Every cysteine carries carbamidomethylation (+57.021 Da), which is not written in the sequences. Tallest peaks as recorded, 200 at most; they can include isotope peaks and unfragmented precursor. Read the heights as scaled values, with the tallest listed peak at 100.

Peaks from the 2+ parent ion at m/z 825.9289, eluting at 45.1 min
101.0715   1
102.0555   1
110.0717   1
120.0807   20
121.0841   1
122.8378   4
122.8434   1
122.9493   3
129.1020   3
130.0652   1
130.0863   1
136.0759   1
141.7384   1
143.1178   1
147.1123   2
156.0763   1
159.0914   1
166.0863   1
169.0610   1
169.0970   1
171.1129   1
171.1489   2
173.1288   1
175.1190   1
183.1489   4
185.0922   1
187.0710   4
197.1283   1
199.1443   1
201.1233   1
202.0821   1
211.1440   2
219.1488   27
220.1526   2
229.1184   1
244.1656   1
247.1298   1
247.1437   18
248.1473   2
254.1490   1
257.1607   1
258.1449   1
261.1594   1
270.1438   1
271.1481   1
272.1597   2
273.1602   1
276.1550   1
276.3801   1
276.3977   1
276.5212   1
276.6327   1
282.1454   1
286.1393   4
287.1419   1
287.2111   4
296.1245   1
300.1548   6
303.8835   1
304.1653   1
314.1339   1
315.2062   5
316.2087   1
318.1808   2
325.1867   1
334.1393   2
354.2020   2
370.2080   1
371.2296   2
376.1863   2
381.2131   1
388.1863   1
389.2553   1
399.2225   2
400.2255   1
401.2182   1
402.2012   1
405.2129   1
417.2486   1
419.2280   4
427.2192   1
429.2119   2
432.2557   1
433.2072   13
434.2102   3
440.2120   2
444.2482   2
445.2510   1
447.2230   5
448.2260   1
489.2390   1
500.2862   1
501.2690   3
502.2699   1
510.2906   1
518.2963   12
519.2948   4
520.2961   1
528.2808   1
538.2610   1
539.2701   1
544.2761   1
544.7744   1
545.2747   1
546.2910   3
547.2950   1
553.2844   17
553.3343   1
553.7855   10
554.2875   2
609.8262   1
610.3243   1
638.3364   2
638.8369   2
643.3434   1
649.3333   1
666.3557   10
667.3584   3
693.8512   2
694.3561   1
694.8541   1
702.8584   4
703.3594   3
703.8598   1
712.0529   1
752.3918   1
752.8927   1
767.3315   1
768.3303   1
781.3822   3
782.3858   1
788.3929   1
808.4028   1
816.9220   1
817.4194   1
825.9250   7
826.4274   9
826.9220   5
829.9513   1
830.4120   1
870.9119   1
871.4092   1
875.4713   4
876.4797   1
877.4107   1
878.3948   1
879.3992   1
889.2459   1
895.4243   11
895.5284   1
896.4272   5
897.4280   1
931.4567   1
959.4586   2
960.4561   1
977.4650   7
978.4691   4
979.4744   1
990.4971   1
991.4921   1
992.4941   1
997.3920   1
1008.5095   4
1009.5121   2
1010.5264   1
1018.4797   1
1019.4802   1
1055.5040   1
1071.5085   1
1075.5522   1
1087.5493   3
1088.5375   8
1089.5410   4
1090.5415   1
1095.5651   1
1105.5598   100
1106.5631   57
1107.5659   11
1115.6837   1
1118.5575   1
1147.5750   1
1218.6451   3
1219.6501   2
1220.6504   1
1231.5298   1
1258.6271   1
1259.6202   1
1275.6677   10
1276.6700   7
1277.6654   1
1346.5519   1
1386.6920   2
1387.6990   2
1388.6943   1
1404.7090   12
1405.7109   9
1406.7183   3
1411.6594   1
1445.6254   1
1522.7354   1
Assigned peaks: [(147.1123, "y1"), (276.1550, "y2"), (432.2557, "y3"), (666.3557, "y5"), (781.3822, "y6"), (895.4243, "y7"), (1008.5095, "y8"), (1105.5598, "y9"), (553.2844, "y9^2"), (1218.6451, "y10"), (609.8262, "y10^2"), (1275.6677, "y11"), (638.3364, "y11^2"), (1404.7090, "y12"), (702.8584, "y12^2"), (752.3918, "y13^2"), (247.1437, "b2"), (376.1863, "b3"), (433.2072, "b4"), (546.2910, "b5"), (643.3434, "b6"), (129.1020, "y1-H2O"), (130.0863, "y1-NH3"), (258.1449, "y2-H2O"), (649.3333, "y5-NH3"), (877.4107, "y7-H2O"), (878.3948, "y7-NH3"), (990.4971, "y8-H2O"), (1087.5493, "y9-H2O"), (1088.5375, "y9-NH3"), (544.2761, "y9-H2O^2"), (544.7744, "y9-NH3^2"), (1386.6920, "y12-H2O"), (693.8512, "y12-H2O^2"), (528.2808, "b5-H2O"), (219.1488, "a2"), (405.2129, "a4"), (518.2963, "a5"), (816.9220, "precursor-H2O^2"), (817.4194, "precursor-NH3^2"), (825.9250, "precursor^2"), (143.1178, "int. GL-CO"), (169.0610, "int. EG-H2O"), (171.1129, "int. GL"), (183.1489, "int. LP-CO"), (187.0710, "int. EG"), (201.1233, "int. VE-CO"), (211.1440, "int. LP"), (229.1184, "int. VE"), (282.1454, "int. EGL-H2O"), (286.1393, "int. VEG"), (300.1548, "int. EGL"), (325.1867, "int. PIN"), (399.2225, "int. VEGL"), (440.2120, "int. PIND"), (102.0555, "Imm-E"), (120.0807, "Imm-F"), (121.0841, "Imm-F 13C"), (220.1526, "a2 13C"), (248.1473, "b2 13C"), (287.1419, "int. VEG 13C"), (400.2255, "int. VEGL 13C"), (434.2102, "b4 13C"), (519.2948, "a5 13C"), (520.2961, "a5 13C2"), (545.2747, "y9-NH3^2 13C"), (547.2950, "b5 13C"), (553.7855, "y9^2 13C"), (554.2875, "y9^2 13C2"), (610.3243, "y10^2 13C"), (638.8369, "y11^2 13C"), (667.3584, "y5 13C"), (694.3561, "y12-H2O^2 13C"), (694.8541, "y12-H2O^2 13C2"), (703.3594, "y12^2 13C"), (703.8598, "y12^2 13C2"), (752.8927, "y13^2 13C"), (782.3858, "y6 13C"), (826.4274, "precursor^2 13C"), (826.9220, "precursor^2 13C2"), (879.3992, "y7-NH3 13C"), (896.4272, "y7 13C"), (897.4280, "y7 13C2"), (991.4921, "y8-H2O 13C"), (1009.5121, "y8 13C"), (1089.5410, "y9-NH3 13C"), (1090.5415, "y9-NH3 13C2"), (1106.5631, "y9 13C"), (1107.5659, "y9 13C2"), (1219.6501, "y10 13C"), (1220.6504, "y10 13C2"), (1276.6700, "y11 13C"), (1277.6654, "y11 13C2"), (1387.6990, "y12-H2O 13C"), (1388.6943, "y12-H2O 13C2"), (1405.7109, "y12 13C"), (1406.7183, "y12 13C2")]
Match: FVEGLPINDFSREK
Probability: 99%
Chemical formula: C75H115N19O23
Calculated monoisotopic mass: 1649.8413 Da
Bond coverage: 12 of 13
Taxon: Homo sapiens
Measured neutral mass: 1649.843 Da
Order not shown by the fragments: F10-S11

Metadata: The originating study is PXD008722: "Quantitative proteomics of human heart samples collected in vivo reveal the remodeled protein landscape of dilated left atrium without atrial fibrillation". Sample origin: Homo sapiens. The sample: material: right atrium biopsy; clinical group: mitral valve regurgitation; fraction: 3. Proteolysis was carried out with trypsin. For these measurements the instrument was Q Exactive and fragmentation was done by HCD.